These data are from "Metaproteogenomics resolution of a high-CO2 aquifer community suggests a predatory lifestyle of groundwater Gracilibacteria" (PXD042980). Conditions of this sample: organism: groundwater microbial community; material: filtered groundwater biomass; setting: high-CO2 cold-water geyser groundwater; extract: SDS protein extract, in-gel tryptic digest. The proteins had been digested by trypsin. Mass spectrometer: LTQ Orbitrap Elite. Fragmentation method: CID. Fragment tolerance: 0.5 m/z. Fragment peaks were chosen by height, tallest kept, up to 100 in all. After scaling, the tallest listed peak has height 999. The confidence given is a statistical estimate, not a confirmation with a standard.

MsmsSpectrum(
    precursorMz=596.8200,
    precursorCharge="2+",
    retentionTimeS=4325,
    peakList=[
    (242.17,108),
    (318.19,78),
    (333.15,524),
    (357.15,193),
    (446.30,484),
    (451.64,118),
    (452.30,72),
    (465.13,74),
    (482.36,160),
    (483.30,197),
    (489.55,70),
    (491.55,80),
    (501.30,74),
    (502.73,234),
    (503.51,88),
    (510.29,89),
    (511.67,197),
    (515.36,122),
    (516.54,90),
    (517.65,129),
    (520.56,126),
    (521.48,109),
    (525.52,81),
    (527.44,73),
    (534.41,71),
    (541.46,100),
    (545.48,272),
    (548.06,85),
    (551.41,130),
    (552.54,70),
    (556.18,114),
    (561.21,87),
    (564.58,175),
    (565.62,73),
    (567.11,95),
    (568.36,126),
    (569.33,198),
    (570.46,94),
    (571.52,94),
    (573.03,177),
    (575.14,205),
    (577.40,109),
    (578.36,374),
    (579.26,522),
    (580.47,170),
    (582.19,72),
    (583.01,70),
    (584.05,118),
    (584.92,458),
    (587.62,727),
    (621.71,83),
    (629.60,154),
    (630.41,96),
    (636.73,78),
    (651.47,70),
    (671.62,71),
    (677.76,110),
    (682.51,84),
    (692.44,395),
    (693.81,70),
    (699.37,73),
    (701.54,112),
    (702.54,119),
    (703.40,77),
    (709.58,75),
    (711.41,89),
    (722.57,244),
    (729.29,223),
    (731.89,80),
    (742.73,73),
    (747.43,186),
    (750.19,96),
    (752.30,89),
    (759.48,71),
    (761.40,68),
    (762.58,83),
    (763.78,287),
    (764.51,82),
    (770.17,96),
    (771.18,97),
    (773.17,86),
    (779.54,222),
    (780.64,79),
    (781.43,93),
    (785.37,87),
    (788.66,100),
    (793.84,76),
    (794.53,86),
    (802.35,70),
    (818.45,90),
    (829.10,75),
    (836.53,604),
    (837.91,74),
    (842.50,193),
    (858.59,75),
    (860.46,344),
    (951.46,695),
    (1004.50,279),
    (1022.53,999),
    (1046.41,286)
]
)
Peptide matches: {"GLADGSFVIWK": 0.99}
Molecular formula: C57H85N13O15
Theoretical neutral mass: 1191.6288 Da
Explained intensity: 42%
Bond coverage: 9 of 10
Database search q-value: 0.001
Measured neutral mass: 1191.625 Da
Fragment ions:
m/z 333.15: y2
m/z 446.30: y3
m/z 545.48: y4
m/z 692.44: y5
m/z 779.54: y6
m/z 836.53: y7
m/z 951.46: y8
m/z 1022.53: y9
m/z 568.36: y10^2
m/z 242.17: b3
m/z 357.15: b4
m/z 501.30: b6
m/z 747.43: b8
m/z 860.46: b9
m/z 761.40: y6-H2O
m/z 818.45: y7-H2O
m/z 1004.50: y9-H2O
m/z 483.30: b6-H2O
m/z 842.50: b9-H2O
m/z 587.62: parent-H2O^2
m/z 780.64: y6 13C